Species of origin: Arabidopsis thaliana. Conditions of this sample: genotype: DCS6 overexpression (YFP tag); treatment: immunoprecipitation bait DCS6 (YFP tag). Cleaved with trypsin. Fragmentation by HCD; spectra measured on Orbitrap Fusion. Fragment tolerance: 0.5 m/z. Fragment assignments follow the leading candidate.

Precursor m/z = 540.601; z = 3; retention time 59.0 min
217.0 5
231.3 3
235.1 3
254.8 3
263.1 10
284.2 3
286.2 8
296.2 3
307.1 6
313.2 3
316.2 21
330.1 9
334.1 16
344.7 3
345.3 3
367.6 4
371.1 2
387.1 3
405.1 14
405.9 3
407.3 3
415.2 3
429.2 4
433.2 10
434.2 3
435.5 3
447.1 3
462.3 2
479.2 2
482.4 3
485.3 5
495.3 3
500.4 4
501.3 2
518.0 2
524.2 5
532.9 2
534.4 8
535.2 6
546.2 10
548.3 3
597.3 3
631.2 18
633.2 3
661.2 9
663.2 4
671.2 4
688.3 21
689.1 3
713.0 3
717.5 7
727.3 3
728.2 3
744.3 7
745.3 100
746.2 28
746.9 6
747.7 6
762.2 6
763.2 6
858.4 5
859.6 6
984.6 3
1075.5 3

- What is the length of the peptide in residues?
  Peptide length = 15 residues.

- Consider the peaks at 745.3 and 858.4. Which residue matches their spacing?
  The separation is 113.1, consistent with leucine or isoleucine (L/I) at residue mass 113.1.

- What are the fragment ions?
  235.1  a2
263.1  b2
286.2  y2-18
316.2  y5(2+) or b3-18
334.1  b3
405.1  y3
405.9  y3 isotope
415.2  b4-18
433.2  b4
434.2  b4 isotope
495.3  b10(2+)
534.4  y4
546.2  b5
631.2  y5
661.2  b6
688.3  y6
744.3  b7-18
745.3  y7
746.2  y7 isotope
858.4  y8

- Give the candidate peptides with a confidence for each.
  FDAVLDTIGGPETER (very high)

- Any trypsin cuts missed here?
  Missed cleavages: none.